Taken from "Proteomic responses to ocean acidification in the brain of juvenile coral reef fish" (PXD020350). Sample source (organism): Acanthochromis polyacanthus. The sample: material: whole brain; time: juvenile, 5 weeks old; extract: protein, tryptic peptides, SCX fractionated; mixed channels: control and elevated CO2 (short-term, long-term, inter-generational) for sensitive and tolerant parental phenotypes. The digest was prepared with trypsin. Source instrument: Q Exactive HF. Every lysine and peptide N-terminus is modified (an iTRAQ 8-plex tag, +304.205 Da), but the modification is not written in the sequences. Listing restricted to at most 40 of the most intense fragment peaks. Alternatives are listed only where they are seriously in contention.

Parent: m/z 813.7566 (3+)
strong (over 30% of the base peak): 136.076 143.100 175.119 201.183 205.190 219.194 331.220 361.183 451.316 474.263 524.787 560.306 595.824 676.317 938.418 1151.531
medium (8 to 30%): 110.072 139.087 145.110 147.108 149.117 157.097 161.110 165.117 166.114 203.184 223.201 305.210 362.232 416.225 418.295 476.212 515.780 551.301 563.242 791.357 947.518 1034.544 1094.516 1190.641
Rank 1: RGTGGVDTAAVGGVFDISNADR, probability 0.90
PTMs: only the fixed ones
Calculated mass: 2438.2457 Da
Precursor mass error: +0.9 ppm
Cleavages seen: 6 of 21
Precursor neutral mass: 2438.248 Da
Order not shown by the fragments: R1-D7, V11-N19, A20-D21
Peaks accounted for:
mz,ion
175.119,y1
361.183,y3
560.306,b9²⁺
595.824,b10²⁺
474.263,b7²⁺
524.787,b8²⁺
305.210,tag ion
551.301,b9-H2O²⁺
1190.641,b10
947.518,b7
515.780,b8-H2O²⁺